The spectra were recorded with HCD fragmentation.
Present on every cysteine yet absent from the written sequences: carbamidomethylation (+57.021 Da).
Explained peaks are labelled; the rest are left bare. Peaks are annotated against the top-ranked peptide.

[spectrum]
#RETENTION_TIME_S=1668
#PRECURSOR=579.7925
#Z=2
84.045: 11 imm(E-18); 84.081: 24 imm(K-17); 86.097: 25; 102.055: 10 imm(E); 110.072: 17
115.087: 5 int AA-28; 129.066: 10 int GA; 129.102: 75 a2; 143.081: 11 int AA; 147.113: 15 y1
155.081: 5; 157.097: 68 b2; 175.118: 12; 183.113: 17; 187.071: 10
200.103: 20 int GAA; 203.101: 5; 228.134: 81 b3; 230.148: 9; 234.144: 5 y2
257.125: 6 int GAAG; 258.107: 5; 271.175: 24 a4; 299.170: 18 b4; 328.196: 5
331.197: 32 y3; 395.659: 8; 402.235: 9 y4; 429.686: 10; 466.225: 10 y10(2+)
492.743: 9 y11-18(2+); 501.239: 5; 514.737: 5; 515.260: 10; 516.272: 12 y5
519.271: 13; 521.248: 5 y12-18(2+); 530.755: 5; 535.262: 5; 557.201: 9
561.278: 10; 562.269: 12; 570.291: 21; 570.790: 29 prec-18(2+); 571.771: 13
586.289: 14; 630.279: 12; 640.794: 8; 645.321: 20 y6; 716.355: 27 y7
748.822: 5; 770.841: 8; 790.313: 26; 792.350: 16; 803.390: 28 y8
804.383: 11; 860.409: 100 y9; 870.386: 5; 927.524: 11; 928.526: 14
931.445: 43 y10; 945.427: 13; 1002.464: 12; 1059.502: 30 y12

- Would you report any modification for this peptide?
  No, there is none to report.

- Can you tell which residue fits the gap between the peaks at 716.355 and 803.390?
  A gap of 87.035 fits serine (S), residue mass 87.032.

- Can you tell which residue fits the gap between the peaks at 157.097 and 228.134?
  Gap: 71.037 | Match: alanine (A) | Residue mass: 71.037

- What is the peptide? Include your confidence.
  VGAAGSAENAPSK, 0.99